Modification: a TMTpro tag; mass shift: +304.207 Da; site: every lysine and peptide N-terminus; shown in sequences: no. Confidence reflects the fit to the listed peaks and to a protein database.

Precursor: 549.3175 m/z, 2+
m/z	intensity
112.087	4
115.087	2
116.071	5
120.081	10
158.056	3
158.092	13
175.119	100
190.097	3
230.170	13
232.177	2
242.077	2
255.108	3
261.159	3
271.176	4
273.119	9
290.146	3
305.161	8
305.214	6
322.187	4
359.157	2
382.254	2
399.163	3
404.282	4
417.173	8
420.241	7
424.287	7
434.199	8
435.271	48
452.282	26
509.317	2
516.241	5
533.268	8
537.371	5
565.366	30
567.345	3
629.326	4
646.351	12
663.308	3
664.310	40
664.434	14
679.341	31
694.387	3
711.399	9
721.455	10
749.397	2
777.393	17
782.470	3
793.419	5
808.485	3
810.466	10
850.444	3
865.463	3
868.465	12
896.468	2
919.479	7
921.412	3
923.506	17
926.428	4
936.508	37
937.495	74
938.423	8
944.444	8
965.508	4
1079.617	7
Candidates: {"FIVGSDR": "uncertain", "FLVGSDR": "uncertain"}
Observed mass: 1096.620 Da
Explained peaks, taking the likeliest candidate: [(175.119, "y1"), (290.146, "y2"), (434.199, "y4"), (533.268, "y5"), (646.351, "y6"), (452.282, "b1"), (565.366, "b2"), (664.434, "b3"), (721.455, "b4"), (808.485, "b5"), (158.092, "y1-NH3"), (273.119, "y2-NH3"), (417.173, "y4-NH3"), (516.241, "y5-NH3"), (629.326, "y6-NH3"), (424.287, "a1"), (537.371, "a2"), (359.157, "internal-VGSD"), (112.087, "R-NH3 immonium"), (120.081, "F immonium"), (305.214, "whole tag")]

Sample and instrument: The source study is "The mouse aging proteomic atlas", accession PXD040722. The biological material was derived from Mus musculus. Recorded for this sample: strain: C57BL/6J; genotype: wild type; mixed in run: ages 6, 15, 24 and 30 months. The sample was digested using trypsin. Source instrument: Orbitrap Fusion Lumos.